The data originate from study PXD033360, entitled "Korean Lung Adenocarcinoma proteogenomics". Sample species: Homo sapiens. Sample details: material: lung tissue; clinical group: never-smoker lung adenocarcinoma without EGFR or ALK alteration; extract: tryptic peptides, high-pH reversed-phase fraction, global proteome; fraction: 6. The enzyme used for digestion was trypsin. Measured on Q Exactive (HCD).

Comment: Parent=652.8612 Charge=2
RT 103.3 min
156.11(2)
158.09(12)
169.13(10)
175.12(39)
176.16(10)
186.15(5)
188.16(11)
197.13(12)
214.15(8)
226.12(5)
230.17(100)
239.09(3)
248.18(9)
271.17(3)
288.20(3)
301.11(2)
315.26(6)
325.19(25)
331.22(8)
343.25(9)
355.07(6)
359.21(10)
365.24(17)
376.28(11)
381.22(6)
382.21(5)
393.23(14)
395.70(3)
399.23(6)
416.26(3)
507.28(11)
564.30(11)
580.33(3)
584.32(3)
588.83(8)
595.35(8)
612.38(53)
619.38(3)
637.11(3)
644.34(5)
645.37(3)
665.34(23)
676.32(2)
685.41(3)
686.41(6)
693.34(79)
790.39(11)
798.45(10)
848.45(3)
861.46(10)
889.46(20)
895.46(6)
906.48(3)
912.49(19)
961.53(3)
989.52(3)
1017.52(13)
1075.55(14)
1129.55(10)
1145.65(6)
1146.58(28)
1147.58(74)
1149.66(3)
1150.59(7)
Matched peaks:
mz,ion
175.12,y1
288.20,y2
416.26,y3
612.38,y5
798.45,y7
912.49,y8
393.23,b1
507.28,b2
564.30,b3
693.34,b4
790.39,b5
889.46,b6
1017.52,b7
158.09,y1-NH3
271.17,y2-NH3
399.23,y3-NH3
595.35,y5-NH3
895.46,y8-NH3
676.32,b4-NH3
365.24,a1
665.34,a4
861.46,a6
989.52,a7
644.34,precursor-NH3++
169.13,int(PV-CO)
197.13,int(PV)
301.11,int(NGE)
325.19,int(PVQ)
230.17,tag ion
Hits:
- [+229.1629]-YNGEPVQIR (confidence 0.99)
Elemental formula: C55[13C]4H94N15[15N]O17
Monoisotopic mass: 1303.7087 Da
Precursor error: -0.7 ppm
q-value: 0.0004
Protein: Villin-1 (VIL1, P09327)
Species: Homo sapiens
Precursor neutral mass: 1303.708 Da
Order taken from the database: none